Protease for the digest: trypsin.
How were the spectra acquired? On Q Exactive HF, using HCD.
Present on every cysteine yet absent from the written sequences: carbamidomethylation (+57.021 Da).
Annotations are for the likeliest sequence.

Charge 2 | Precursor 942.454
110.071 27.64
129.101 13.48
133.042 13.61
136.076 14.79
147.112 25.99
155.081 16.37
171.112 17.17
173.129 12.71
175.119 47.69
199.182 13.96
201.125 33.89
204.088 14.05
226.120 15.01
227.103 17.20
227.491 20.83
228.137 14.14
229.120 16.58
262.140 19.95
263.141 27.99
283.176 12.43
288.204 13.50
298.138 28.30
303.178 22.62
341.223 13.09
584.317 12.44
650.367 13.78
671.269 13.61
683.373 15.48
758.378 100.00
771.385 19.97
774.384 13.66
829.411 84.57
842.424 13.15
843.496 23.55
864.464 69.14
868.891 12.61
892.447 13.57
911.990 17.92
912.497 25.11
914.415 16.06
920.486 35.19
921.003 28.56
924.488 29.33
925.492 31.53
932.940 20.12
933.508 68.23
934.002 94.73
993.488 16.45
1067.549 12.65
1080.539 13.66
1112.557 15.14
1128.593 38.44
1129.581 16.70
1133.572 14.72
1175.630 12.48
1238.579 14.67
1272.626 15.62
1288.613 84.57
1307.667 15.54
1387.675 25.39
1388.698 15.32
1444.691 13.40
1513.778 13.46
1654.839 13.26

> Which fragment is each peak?
175.119 y1 | 303.178 y3 | 758.378 y7 | 829.411 y8 | 1128.593 y10 | 1288.613 y11 | 1387.675 y12 | 1444.691 y13 | 771.385 y14++ | 924.488 y9-H2O | 925.492 y9-NH3 | 129.101 a2 | 298.138 internal-APE | 133.042 immonium C(cam)

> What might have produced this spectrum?
1) VGEGPGVCWLAPEQTAGR [secure]